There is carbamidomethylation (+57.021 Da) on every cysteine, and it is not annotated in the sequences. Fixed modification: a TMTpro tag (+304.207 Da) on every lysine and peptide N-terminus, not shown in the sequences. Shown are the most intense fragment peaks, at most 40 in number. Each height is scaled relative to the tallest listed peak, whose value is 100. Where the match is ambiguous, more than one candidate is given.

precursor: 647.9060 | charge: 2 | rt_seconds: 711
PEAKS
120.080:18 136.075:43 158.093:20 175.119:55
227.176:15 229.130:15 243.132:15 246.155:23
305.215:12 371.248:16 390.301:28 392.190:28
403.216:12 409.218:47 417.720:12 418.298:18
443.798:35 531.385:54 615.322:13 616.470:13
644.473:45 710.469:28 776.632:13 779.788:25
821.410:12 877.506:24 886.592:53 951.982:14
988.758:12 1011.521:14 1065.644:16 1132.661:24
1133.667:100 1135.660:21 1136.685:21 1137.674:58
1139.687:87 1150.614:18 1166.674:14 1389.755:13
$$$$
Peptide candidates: {"LLILEYAR": "almost certain, 99%"}
Modified residues: only the fixed ones
Molecular formula: C55[13C]7H104N12[15N]2O15
Intensity explained: 42%
Bond coverage: 5 of 7
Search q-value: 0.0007
Source protein: Nardilysin (NRDC, O43847)
Taxon: Homo sapiens
Measured neutral mass: 1293.797 Da
Peak labels:
y1	175.119
b2	531.385
b5	886.592
y3	409.218
imm(Y)	136.075
a1	390.301
y3-NH3	392.190
y7	877.506
y2	246.155
y1-NH3	158.093
b1	418.298
internal LI	227.176
y2-NH3	229.130
internal LE	243.132
a3	616.470
cleaved tag	305.215

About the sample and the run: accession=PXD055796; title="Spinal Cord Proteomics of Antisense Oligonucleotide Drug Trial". The sample comes from Homo sapiens. Sample conditions: run type: fraction series; material: spinal cord tissue; extract: high-pH reversed-phase peptide fraction; fraction: 23. Digestion of the proteins employed trypsin. Acquisition: HCD on Orbitrap Astral.